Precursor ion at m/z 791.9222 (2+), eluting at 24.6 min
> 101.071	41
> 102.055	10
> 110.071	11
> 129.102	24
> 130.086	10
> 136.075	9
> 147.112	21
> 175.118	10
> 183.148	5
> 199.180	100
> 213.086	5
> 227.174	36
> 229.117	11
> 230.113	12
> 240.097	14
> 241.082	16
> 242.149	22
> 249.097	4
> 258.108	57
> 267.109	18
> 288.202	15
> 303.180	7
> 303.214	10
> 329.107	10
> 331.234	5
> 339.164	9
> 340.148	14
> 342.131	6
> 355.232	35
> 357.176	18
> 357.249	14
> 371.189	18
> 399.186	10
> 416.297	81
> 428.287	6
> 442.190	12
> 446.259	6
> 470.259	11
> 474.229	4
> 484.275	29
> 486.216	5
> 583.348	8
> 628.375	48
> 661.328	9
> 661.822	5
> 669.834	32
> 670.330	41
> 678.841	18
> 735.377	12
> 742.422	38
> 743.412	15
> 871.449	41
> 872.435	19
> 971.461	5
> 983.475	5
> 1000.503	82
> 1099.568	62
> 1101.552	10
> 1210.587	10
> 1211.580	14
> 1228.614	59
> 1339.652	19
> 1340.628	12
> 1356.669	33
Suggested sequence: IIQEVEENPDLRK - secure
Precursor error: -4.0 ppm; Intensity explained: 77%; Precursor neutral mass: 1581.830 Da; Order taken from the database: P9-D10
Identified fragments: 101.071 (Q immonium), 102.055 (E immonium), 129.102 (y1-H2O), 130.086 (y1-NH3), 147.112 (y1), 199.180 (a2), 213.086 (int(PD)), 227.174 (b2), 229.117 (int(EV)), 230.113 (int(QE-CO)), 240.097 (int(QE-H2O)), 242.149 (int(IQ)), 258.108 (int(QE)), 303.214 (y2), 339.164 (int(QEV-H2O)), 355.232 (b3), 357.176 (int(QEV)), 371.189 (int(IQE)), 416.297 (y3), 470.259 (int(IQEV)), 484.275 (b4), 486.216 (int(QEVE)), 583.348 (b5), 628.375 (y5), 669.834 (y11-H2O^2), 670.330 (y11-NH3^2), 678.841 (y11^2), 735.377 (y12^2), 742.422 (y6), 983.475 (y8-NH3), 1000.503 (y8), 1099.568 (y9), 1211.580 (y10-NH3), 1228.614 (y10), 1339.652 (y11-NH3), 1356.669 (y11)

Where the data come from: The sample was obtained from Homo sapiens. Sample details: run type: fraction series; strain: MHCC97H; material: cells; health: hepatocellular carcinoma; method: Q Exactive, data-dependent LC-MS/MS. Precursor fragmentation: HCD.